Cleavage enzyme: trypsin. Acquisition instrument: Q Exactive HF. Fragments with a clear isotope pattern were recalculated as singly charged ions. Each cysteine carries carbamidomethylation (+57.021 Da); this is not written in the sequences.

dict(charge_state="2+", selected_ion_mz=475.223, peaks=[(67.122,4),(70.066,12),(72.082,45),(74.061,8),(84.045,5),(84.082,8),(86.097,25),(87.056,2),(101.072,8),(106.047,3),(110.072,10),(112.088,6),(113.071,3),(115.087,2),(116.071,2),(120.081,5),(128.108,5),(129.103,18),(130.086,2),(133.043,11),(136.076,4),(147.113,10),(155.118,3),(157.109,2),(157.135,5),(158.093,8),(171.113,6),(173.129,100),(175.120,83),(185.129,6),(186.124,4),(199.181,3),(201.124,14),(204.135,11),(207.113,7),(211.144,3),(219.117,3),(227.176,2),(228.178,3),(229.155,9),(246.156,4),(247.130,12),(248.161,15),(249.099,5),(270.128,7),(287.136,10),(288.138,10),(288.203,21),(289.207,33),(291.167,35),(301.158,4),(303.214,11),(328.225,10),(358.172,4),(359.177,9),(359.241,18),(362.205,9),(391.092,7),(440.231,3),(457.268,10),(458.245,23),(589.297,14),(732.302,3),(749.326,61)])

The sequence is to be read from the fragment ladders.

Precursor m/z = 475.223, charge = 2+, neutral mass = 948.431 Da.

With water plus a proton (19.018) as the starting point, the y ladder from the C-terminus reads:
y1 175.120: +156.102 = R
y2 246.156: +71.036 = A
y3 359.241: +113.085 = L/I
y5 589.297: +230.056 = a mass that would fit D + D
y6 749.326: +160.029 = C(+57.02)
Going from the last y ion to the whole peptide (MH+): 200.11 = a gap (could be L/I + S, or T + V, in either order)

What the steps support is <200.11>C<230.056>LAR; they leave the rest open. Each L may be isoleucine.

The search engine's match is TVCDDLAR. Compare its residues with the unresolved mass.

Gap 200.11 -> TV (200.116)
Gap 230.056 -> DD (230.054)
Total: 948.433 Da calculated, 948.431 Da from the precursor.

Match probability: 98%
Peak labels:
175.12 → y1+
246.16 → y2+
359.24 → y3+
589.30 → y5+
749.33 → y6+
201.12 → b2+
157.11 → y1-H2O+
158.09 → y1-NH3+
732.30 → y6-NH3+
74.06 → a1+
173.13 → a2+
157.14 → int(LA-CO)
185.13 → int(LA)
391.09 → int(CDD)
72.08 → imm V
86.10 → imm L/I
112.09 → imm R-NH3
133.04 → imm C(cam)